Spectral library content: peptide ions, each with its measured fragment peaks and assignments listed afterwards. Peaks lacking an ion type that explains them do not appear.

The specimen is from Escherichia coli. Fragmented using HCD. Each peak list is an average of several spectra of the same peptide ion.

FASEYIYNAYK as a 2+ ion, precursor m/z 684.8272
120.08 [1000] "Imm-F"
191.12 [480] "a2"
219.11 [360] "b2"
136.08 [228] "Imm-Y"
1150.54 [190] "y9"
658.32 [189] "y5"
147.11 [183] "y1"
129.10 [181] "y1-H2O"
934.47 [171] "y7"
771.41 [149] "y6"
217.08 [133] "internal SE"
235.11 [100] "internal AY"
130.09 [92] "y1-NH3"
495.26 [90] "y4"
380.14 [75] "internal SEY"
306.14 [71] "b3"
1221.57 [67] "y10"
189.09 [62] "internal SE-CO"
1063.51 [58] "y8"
381.21 [56] "y3"
310.18 [52] "y2"
102.06 [47] "Imm-E"
288.14 [41] "b3-H2O"
391.20 [33] "internal IYN"
417.18 [31] "b4-H2O"
159.08 [29] "internal AS"
199.07 [28] "internal SE-H2O"
186.09 [16] "internal NA"
207.11 [14] "internal AY-CO"
Confidence in the match: confident, 99%

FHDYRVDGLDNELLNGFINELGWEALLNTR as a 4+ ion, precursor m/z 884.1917
120.08 [1000] "Imm-F"
1059.56 [885] "y9"
159.09 [703] "Imm-W"
687.42 [494] "y6"
816.46 [466] "y7"
731.32 [447] "b12++"
503.29 [385] "y4"
929.94 [376] "b16++"
787.87 [359] "b13++"
175.12 [322] "y1"
1003.48 [281] "b17++"
390.21 [266] "y3"
616.38 [261] "y5"
844.41 [255] "b14++"
1002.54 [248] "y8"
136.08 [240] "Imm-Y"
244.09 [217] "internal NE"
1172.64 [198] "y10"
285.13 [191] "b2"
798.45 [183] "y7-H2O"
102.06 [173] "Imm-E"
Confidence in the match: confident, 99%

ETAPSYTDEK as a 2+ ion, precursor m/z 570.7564
839.38 [1000] "y7"
420.19 [783] "y7++"
742.33 [637] "y6"
213.09 [589] "b2-H2O"
129.10 [522] "y1-H2O"
276.16 [411] "y2"
185.09 [364] "internal PS"
564.23 [336] "internal PSYTD"
258.15 [312] "y2-H2O"
655.29 [286] "y5"
147.11 [281] "y1"
910.42 [265] "y8"
492.23 [256] "y4"
238.12 [203] "internal APS-H2O"
284.12 [190] "b3-H2O"
203.10 [179] "a2"
391.18 [159] "y3"
157.10 [141] "internal PS-CO"
231.10 [134] "b2"
167.08 [130] "internal PS-H2O"
130.09 [129] "y1-NH3"
821.37 [108] "y7-H2O"
141.10 [84] "internal AP-CO"
136.08 [80] "Imm-Y"
724.32 [69] "y6-H2O"
449.20 [62] "internal PSYT"
330.15 [60] "internal PSY-H2O"
169.10 [59] "internal AP"
102.06 [59] "a1"
411.19 [58] "y7-H2O++"
693.28 [57] "internal PSYTDE"
348.16 [53] "internal PSY"
256.13 [41] "internal APS"
Confidence in the match: confident, 99%

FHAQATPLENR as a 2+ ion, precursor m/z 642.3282
285.13 [1000] "b2"
999.52 [614] "y9"
110.07 [280] "Imm-H"
356.17 [274] "b3"
928.48 [228] "y8"
257.14 [224] "a2"
628.34 [171] "y5"
800.42 [165] "y7"
289.16 [132] "y2"
729.39 [108] "y6"
209.10 [99] "internal HA"
175.12 [87] "y1"
484.23 [53] "b4"
101.07 [40] "Imm-Q"
568.79 [39] "y10++"
555.27 [32] "b5"
338.16 [31] "b3-H2O"
120.08 [29] "Imm-F"
656.31 [24] "b6"
611.31 [22] "y5-NH3"
Confidence in the match: confident, 99%